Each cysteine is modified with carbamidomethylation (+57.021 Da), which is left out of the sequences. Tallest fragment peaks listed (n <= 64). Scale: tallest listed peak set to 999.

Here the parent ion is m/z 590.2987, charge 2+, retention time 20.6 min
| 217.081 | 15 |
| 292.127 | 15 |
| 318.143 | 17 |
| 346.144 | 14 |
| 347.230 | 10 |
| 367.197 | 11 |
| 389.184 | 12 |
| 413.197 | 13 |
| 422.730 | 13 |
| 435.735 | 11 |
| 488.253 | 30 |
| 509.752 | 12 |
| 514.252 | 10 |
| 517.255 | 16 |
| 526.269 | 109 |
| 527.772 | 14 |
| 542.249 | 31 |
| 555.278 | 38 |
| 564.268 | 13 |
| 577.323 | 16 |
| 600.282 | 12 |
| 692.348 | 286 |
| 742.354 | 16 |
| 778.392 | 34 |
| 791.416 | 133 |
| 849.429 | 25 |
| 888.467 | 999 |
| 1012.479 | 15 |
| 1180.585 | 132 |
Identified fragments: {"int(TD)": 217.081, "b(3)": 292.127, "int(GYP)": 318.143, "y(3)": 347.230, "b(4)": 389.184, "y(8)-H2O^2+": 435.735, "b(5)": 488.253, "y(9)^2+": 526.269, "int(PVTDE)": 542.249, "y(6)": 692.348, "y(7)": 791.416, "y(8)": 888.467}
Top hit: AGYPVTDEVTK 99%
Formula: C52H82N12O19; Error: +0.8 ppm; Bond coverage: 5 of 10; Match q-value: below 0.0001; Taxon: Brucella abortus

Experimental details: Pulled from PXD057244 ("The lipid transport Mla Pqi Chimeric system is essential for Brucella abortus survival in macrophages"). Source organism: Brucella abortus. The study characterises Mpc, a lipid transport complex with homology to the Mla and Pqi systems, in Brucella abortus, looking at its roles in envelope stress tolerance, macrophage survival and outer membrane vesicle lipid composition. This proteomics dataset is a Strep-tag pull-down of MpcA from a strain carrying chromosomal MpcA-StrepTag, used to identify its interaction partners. Recorded for this sample: material: cell lysate; extract: Strep-tag affinity pull-down of MpcA (MagStrep XT beads). Cleaved with trypsin. Measured on timsTOF Pro.